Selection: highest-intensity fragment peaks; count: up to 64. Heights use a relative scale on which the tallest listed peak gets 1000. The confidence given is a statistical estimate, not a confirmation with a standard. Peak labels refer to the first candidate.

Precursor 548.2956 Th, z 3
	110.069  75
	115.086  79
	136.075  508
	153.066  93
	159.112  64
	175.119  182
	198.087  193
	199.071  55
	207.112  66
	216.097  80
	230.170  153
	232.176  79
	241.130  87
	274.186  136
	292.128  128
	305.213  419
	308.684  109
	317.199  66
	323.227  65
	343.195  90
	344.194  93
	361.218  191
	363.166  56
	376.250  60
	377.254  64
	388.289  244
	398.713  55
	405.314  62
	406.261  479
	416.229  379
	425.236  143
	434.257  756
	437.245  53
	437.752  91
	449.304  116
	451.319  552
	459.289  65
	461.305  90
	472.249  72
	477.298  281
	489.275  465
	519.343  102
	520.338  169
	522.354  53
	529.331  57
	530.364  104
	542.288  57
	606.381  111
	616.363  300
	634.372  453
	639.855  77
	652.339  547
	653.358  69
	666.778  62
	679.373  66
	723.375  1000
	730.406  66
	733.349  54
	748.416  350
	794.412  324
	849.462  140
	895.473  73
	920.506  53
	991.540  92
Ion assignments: 136.075 -> Y immonium; 175.119 -> y1; 198.087 -> NT-H2O internal; 216.097 -> NT internal; 274.186 -> y2; 292.128 -> YQ internal; 305.213 -> intact tag; 344.194 -> y3-NH3; 361.218 -> y3; 363.166 -> AYQ internal; 406.261 -> a1; 434.257 -> b1; 472.249 -> y4-NH3; 489.275 -> y4; 519.343 -> a2; 529.331 -> b2-H2O; 542.288 -> parent-H2O+++; 606.381 -> a3; 616.363 -> b3-H2O; 634.372 -> b3; 652.339 -> y5; 723.375 -> y6; 730.406 -> b4-H2O; 748.416 -> b4; 794.412 -> y7; 849.462 -> b5; 895.473 -> y8; 920.506 -> b6; 991.540 -> b7
Possible identities:
1) [TMTpro]-ELSNTAAYQSVR (99%)
Modifications: a TMTpro tag on the N-terminus
Intensity explained: 65%
Bond coverage: 10 of 11
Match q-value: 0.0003
Measured neutral mass: 1641.865 Da

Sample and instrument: Sampled organism(s): Homo sapiens. Conditions of this sample: run type: fraction series; material: spinal cord tissue; extract: high-pH reversed-phase peptide fraction; fraction: 62. The peptides come from proteins digested with trypsin. Note that the data were acquired on Orbitrap Astral with HCD fragmentation.